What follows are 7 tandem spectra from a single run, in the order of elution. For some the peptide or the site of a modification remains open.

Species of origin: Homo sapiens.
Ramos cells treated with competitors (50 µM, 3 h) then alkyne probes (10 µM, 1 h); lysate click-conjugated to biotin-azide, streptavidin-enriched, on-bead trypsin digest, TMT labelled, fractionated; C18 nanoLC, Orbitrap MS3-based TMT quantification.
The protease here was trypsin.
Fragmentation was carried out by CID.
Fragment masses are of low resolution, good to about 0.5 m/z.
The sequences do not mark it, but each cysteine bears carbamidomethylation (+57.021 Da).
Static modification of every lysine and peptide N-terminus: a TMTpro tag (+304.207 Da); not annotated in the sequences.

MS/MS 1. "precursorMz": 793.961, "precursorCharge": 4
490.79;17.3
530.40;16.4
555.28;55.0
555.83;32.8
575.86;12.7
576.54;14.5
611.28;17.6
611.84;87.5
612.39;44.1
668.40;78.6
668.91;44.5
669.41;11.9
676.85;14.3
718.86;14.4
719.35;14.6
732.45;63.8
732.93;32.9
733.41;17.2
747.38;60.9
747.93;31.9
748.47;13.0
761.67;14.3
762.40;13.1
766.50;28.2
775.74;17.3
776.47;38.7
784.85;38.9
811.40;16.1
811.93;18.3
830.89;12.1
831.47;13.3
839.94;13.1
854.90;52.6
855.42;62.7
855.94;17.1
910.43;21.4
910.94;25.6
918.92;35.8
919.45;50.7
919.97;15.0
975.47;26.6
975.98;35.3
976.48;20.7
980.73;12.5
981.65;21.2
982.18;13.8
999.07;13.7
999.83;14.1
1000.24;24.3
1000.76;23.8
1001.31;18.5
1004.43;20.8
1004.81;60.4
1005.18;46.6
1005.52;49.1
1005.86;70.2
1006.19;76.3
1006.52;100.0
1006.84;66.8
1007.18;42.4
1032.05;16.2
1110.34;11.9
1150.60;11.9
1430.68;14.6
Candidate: KTAAELLQSQGSQAGGSQTLKR with an M+1 precursor (very strong)
Peaks accounted for: b4++ = 490.79, b5++ = 555.28, y8++ = 575.86, b6++ or y9++ = 611.84, b7++ = 668.40, y11++ = 719.35, b8++ = 732.45, y12++ = 747.38, y13++ = 811.93, b10++ = 839.94, y14++ = 855.42, y15++ = 919.45, y16++ = 975.47, b4 = 980.73, b21+++ = 1000.24, y17++ = 1032.05, y8 = 1150.60

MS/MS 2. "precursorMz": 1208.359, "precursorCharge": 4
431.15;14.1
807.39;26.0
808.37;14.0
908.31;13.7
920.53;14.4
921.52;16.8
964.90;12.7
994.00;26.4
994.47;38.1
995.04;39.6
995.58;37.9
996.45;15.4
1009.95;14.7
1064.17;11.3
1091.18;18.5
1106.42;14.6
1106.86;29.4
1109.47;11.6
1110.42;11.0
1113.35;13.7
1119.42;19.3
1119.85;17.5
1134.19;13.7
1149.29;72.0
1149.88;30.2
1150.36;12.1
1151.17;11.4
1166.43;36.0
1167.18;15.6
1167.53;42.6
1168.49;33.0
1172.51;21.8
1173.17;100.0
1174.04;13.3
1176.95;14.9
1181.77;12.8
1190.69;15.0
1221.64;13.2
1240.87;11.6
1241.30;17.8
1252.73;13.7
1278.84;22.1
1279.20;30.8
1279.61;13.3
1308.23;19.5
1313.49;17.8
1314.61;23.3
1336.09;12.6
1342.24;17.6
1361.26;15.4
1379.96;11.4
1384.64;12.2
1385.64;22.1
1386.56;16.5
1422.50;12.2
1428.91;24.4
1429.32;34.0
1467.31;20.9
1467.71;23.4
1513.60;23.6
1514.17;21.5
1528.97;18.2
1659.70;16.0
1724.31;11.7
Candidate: TKKPGAGDTAFPGTGGFSATFDYQQAFGNSTGGFDGQAR with an M+3 precursor (moderate); TKKPGAGDTAFPGTGGFSATFDYQQAFGN[+0.9840]STGGFDGQAR with an M+2 precursor (very weak)
Deamidation and a 13C precursor both add about 1 Da.
Peaks accounted for for the leading candidate: y4 = 431.15, y8 = 807.39, y8 isotope = 808.37, y9 = 908.31, b10++ = 920.53, b11++ = 994.47, y11 = 1109.47, y21++ = 1119.42, y12 = 1166.43, b26+++ = 1172.51, y13 = 1313.49, y14 = 1384.64

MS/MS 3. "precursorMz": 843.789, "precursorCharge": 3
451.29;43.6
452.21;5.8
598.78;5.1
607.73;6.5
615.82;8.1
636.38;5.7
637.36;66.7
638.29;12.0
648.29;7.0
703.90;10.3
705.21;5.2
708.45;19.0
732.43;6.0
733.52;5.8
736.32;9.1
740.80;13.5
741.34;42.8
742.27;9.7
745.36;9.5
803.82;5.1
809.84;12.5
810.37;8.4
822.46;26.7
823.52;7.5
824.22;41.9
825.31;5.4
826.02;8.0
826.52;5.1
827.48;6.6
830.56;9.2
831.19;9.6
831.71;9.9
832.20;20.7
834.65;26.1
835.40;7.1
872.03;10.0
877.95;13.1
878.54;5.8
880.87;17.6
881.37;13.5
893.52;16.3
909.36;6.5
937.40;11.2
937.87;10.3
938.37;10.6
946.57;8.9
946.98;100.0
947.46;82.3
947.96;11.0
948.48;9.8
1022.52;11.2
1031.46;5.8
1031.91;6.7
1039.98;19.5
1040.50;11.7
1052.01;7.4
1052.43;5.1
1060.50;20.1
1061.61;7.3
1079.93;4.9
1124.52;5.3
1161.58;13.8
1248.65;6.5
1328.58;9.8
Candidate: NTQWLLTSGTTEANAWK (very strong)
Peaks accounted for: y1 = 451.29, y1 isotope = 452.21, b8-H2O++ = 615.82, y2 = 637.36, y2 isotope = 638.29, b3 = 648.29, b10++ = 703.90, y3 = 708.45, b11-H2O++ = 745.36, y4 = 822.46, y4 isotope = 823.52, y5 = 893.52, b15++ = 946.98, b5 = 947.46, y6 = 1022.52, b16++ = 1039.98, b6 = 1060.50, b6 isotope = 1061.61, b7 = 1161.58, b8 = 1248.65

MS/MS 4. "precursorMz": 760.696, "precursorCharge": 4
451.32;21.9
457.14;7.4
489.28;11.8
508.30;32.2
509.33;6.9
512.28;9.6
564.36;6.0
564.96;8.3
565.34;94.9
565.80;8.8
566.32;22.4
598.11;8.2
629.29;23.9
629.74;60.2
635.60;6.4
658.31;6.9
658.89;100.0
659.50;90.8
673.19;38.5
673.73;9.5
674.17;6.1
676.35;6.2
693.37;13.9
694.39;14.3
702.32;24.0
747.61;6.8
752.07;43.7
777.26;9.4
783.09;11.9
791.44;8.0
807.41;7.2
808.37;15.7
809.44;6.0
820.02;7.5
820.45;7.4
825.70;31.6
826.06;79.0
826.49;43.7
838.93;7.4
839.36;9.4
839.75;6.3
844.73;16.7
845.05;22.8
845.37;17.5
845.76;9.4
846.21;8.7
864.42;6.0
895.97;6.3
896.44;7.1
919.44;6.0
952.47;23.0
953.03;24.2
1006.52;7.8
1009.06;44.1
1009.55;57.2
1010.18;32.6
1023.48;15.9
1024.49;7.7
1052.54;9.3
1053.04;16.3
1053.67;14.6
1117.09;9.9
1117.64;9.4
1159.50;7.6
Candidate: ALPGQLKPFETLLSQN[+0.9840]QGGK (weak); ALPGQLKPFETLLSQNQ[+0.9840]GGK (very weak); ALPGQLKPFETLLSQ[+0.9840]NQGGK (very weak)
The doubt is over which residue is modified.
Peaks accounted for for the leading candidate: y1 = 451.32, b2 = 489.28, y2 = 508.30, y2 isotope = 509.33, y7++ = 512.28, y3 = 565.34, b7++ = 658.89, y4 = 693.37, y5 = 808.37, y5 isotope = 809.44, b11++ = 895.97, y6-NH3 = 919.44, b12++ = 953.03, y7-NH3 = 1006.52, b13++ = 1009.55, y7 = 1023.48, y7 isotope = 1024.49, b14++ = 1052.54, b15++ = 1117.09

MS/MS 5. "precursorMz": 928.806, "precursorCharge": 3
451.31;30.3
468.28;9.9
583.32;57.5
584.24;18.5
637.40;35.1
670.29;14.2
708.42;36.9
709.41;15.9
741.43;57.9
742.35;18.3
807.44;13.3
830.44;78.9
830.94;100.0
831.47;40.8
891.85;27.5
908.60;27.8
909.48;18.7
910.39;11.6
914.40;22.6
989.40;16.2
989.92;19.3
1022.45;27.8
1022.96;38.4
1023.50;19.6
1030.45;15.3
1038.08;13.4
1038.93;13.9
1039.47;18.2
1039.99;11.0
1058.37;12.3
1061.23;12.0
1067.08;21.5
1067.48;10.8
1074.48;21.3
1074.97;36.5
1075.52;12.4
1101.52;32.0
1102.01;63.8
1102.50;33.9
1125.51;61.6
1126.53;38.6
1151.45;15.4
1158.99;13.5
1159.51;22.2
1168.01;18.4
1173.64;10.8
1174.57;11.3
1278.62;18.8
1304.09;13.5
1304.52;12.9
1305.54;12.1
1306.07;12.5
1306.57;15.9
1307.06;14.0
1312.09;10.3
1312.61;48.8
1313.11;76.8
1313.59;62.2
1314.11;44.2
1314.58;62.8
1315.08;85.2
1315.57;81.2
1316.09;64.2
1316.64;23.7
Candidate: no confident match

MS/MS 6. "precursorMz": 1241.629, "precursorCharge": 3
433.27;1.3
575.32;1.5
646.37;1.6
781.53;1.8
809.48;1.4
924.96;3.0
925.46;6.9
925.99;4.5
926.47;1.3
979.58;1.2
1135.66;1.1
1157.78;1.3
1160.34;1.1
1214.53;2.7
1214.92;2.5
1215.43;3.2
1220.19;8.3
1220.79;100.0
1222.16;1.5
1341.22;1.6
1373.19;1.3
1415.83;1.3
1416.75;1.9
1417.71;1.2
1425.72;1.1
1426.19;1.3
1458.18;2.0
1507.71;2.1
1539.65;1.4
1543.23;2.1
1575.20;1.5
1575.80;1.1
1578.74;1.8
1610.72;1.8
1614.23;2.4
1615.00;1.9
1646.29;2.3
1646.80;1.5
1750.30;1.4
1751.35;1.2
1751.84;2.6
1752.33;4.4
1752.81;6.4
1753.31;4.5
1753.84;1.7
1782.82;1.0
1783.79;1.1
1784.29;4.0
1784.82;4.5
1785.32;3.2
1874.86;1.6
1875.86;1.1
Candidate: QAAAYGLGVM[+15.9949]AQYGGDNYRPFCTEALPLLVR with an M+1 precursor (strong)
Peaks accounted for: y15++ = 925.46, y21++ = 1220.79

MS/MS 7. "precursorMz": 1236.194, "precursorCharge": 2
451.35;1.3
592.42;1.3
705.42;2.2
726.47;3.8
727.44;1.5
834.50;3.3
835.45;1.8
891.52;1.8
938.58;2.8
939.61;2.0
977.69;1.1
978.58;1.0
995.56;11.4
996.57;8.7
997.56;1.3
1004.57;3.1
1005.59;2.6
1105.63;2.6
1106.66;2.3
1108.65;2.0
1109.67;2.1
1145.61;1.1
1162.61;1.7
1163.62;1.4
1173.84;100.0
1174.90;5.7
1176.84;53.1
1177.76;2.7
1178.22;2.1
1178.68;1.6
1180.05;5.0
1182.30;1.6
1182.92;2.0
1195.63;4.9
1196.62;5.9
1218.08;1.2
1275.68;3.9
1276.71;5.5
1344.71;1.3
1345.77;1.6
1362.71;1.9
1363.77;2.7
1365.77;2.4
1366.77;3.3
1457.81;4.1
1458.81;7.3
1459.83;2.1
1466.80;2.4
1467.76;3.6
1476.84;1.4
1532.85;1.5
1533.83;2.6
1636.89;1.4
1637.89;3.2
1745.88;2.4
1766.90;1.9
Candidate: TWIEGLTGLSIGPDFQK with an M+1 precursor (very strong)
Peaks accounted for: y1 = 451.35, b3 = 705.42, y3 = 726.47, y3 isotope = 727.44, b4 = 834.50, b4 isotope = 835.45, b5 = 891.52, y5 = 938.58, y5 isotope = 939.61, y6 = 995.56, y6 isotope = 996.57, b6 = 1004.57, b7 = 1105.63, b7 isotope = 1106.66, y7 = 1108.65, b8 = 1162.61, b8 isotope = 1163.62, y8 = 1195.63, b9 = 1275.68, b10-H2O = 1344.71, y10 = 1365.77, b11-H2O = 1457.81, b11-NH3 = 1458.81, b11-NH3 isotope = 1459.83, y11 = 1466.80, b12 = 1532.85